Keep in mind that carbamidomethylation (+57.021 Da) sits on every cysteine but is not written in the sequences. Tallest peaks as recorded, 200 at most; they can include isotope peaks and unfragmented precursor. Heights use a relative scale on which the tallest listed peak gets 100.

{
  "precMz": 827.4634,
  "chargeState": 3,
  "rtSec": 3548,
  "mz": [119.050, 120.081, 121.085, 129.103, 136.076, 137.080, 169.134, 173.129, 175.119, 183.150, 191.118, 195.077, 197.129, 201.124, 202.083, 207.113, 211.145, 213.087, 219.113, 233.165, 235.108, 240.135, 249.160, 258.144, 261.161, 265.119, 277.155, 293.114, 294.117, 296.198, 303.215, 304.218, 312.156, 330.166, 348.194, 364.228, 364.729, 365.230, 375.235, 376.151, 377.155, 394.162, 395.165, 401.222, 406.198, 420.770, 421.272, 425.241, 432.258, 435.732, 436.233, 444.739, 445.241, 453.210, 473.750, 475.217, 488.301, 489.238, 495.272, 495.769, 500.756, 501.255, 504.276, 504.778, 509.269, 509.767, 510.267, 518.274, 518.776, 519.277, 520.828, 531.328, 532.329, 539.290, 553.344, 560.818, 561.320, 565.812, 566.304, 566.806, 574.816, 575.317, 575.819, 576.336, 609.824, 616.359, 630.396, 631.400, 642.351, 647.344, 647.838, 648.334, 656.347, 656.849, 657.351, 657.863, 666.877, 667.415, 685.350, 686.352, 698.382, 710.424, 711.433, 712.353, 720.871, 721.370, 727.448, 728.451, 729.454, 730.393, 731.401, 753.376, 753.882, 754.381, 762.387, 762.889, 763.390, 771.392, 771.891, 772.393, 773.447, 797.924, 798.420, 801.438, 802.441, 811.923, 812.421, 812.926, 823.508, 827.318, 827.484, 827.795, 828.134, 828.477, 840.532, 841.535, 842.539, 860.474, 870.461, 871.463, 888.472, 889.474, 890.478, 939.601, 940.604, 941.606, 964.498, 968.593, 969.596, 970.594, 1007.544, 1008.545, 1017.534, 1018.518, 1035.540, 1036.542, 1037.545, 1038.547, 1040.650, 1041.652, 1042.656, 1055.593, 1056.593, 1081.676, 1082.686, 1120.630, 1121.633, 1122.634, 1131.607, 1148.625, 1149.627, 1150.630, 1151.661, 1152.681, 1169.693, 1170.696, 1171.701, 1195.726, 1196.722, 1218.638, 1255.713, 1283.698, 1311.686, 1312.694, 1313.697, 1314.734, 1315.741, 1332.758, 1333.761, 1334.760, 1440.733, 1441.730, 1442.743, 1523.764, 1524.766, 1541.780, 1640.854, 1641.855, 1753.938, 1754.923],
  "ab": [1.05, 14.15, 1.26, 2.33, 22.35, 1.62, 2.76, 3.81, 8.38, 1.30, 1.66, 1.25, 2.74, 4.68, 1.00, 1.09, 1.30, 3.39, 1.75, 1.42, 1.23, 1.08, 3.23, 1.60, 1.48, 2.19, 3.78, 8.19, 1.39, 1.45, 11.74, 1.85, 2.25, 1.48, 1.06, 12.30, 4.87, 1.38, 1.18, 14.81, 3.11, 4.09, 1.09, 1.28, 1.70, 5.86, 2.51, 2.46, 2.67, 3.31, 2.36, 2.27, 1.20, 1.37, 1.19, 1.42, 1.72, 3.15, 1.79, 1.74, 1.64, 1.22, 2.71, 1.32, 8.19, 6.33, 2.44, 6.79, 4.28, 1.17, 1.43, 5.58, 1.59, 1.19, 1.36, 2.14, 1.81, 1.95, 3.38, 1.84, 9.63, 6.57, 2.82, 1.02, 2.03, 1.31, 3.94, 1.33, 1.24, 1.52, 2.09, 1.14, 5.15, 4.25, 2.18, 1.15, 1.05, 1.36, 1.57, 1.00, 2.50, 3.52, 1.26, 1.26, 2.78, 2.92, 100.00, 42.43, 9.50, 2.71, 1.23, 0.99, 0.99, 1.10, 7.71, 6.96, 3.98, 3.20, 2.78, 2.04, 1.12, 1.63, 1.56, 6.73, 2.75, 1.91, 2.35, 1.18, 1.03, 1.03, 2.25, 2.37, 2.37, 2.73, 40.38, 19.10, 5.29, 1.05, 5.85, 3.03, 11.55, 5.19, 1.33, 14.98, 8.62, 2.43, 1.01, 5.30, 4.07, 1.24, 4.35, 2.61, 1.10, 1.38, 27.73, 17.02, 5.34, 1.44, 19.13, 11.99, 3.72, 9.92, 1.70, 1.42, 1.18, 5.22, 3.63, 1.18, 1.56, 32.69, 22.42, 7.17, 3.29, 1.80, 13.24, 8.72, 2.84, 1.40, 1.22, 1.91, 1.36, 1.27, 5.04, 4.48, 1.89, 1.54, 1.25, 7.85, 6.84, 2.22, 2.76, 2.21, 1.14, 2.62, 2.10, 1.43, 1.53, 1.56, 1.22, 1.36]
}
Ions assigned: 175.119 = y1 +R; 303.215 = y2 +K; 432.258 = y3 +E; 531.328 = y4 +V; 630.396 = y5 +V; 727.448 = y6 +P; 364.228 = y6^2+; 840.532 = y7 +L; 420.770 = y7^2+; 939.601 = y8 +V; 1040.650 = y9 +T; 520.828 = y9^2+; 1169.693 = y10 +E; 1332.758 = y11 +Y; 666.877 = y11^2+; 219.113 = b2 +AF; 488.301 = b4 +IR; 616.359 = b5 +Q; 801.438 = b7 +NA; 401.222 = b7^2+; 888.472 = b8 +S; 444.739 = b8^2+; 1035.540 = b9 +F; 518.274 = b9^2+; 1148.625 = b10 +L; 574.816 = b10^2+; 1311.686 = b11 +Y; 656.347 = b11^2+; 1440.733 = b12 +E; 720.871 = b12^2+; 1541.780 = b13 +T; 771.392 = b13^2+; 1640.854 = b14 +V; 1753.938 = b15 +L; 710.424 = y6-NH3; 823.508 = y7-NH3; 1314.734 = y11-H2O; 870.461 = b8-H2O; 435.732 = b8-H2O^2+; 1017.534 = b9-H2O; 1018.518 = b9-NH3; 509.269 = b9-H2O^2+; 1131.607 = b10-NH3; 565.812 = b10-H2O^2+; 566.304 = b10-NH3^2+; 647.344 = b11-H2O^2+; 647.838 = b11-NH3^2+; 712.353 = b12-NH3^2+; 1523.764 = b13-H2O; 762.387 = b13-H2O^2+; 811.923 = b14-H2O^2+; 812.421 = b14-NH3^2+; 191.118 = a2; 773.447 = a7; 860.474 = a8; 1007.544 = a9; 1120.630 = a10; 1283.698 = a11; 169.134 = int(PV-CO); 173.129 = int(TV-CO); 183.150 = int(LP-CO); 197.129 = int(PV); 201.124 = int(TV); 207.113 = int(SF-CO); 211.145 = int(LP); 233.165 = int(FI-CO); 235.108 = int(SF); 240.135 = int(EK-H2O); 249.160 = int(LY-CO); 258.144 = int(EK); 261.161 = int(FI); 265.119 = int(YE-CO); 277.155 = int(LY); 293.114 = int(YE); 296.198 = int(PVV); 312.156 = int(ETV-H2O); 330.166 = int(ETV); 348.194 = int(SFL); 376.151 = int(YET-H2O); 394.162 = int(YET); 406.198 = int(LYE); 425.241 = int(PVVE); 120.081 = Imm-F; 136.076 = Imm-Y; 121.085 = Imm-F isotope; 137.080 = Imm-Y isotope; 294.117 = int(YE) isotope; 304.218 = y2 isotope; 364.729 = y6^2+ isotope; 365.230 = y6^2+ 2nd isotope; 377.155 = int(YET-H2O) isotope; 395.165 = int(YET) isotope; 421.272 = y7^2+ isotope; 436.233 = b8-H2O^2+ isotope; 445.241 = b8^2+ isotope; 509.767 = b9-H2O^2+ isotope; 510.267 = b9-H2O^2+ 2nd isotope; 518.776 = b9^2+ isotope; 519.277 = b9^2+ 2nd isotope; 532.329 = y4 isotope; 566.806 = b10-NH3^2+ isotope; 575.317 = b10^2+ isotope; 575.819 = b10^2+ 2nd isotope; 631.400 = y5 isotope; 648.334 = b11-NH3^2+ isotope; 656.849 = b11^2+ isotope; 657.351 = b11^2+ 2nd isotope; 711.433 = y6-NH3 isotope; 721.370 = b12^2+ isotope; 728.451 = y6 isotope; 729.454 = y6 2nd isotope; 762.889 = b13-H2O^2+ isotope; 763.390 = b13-H2O^2+ 2nd isotope; 771.891 = b13^2+ isotope; 772.393 = b13^2+ 2nd isotope; 802.441 = b7 isotope; 812.926 = b14-NH3^2+ isotope; 841.535 = y7 isotope; 842.539 = y7 2nd isotope; 871.463 = b8-H2O isotope; 889.474 = b8 isotope; 890.478 = b8 2nd isotope; 940.604 = y8 isotope; 941.606 = y8 2nd isotope; 1008.545 = a9 isotope; 1036.542 = b9 isotope; 1037.545 = b9 2nd isotope; 1038.547 = b9 3rd isotope; 1041.652 = y9 isotope; 1042.656 = y9 2nd isotope; 1121.633 = a10 isotope; 1122.634 = a10 2nd isotope; 1149.627 = b10 isotope; 1150.630 = b10 2nd isotope; 1170.696 = y10 isotope; 1171.701 = y10 2nd isotope; 1312.694 = b11 isotope; 1313.697 = b11 2nd isotope; 1315.741 = y11-H2O isotope; 1333.761 = y11 isotope; 1334.760 = y11 2nd isotope; 1441.730 = b12 isotope; 1442.743 = b12 2nd isotope; 1524.766 = b13-H2O isotope; 1641.855 = b14 isotope
Best match: AFIRQNASFLYETVLPVVEKR
Probability: 99%
Competing matches: none in contention
Modified residues: none | Molecular formula: C115H182N30O31 | Protein: Exocyst complex component 8 (EXOC8, Q8IYI6) | Position in protein: 672-692 | Species: Homo sapiens | Measured neutral mass: 2479.368 Da | Order not fixed by the main ion series: A1-F2, I3-R4, N6-A7

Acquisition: Sample source (organism): Homo sapiens. The peptides come from proteins digested with trypsin. Frag. method: HCD.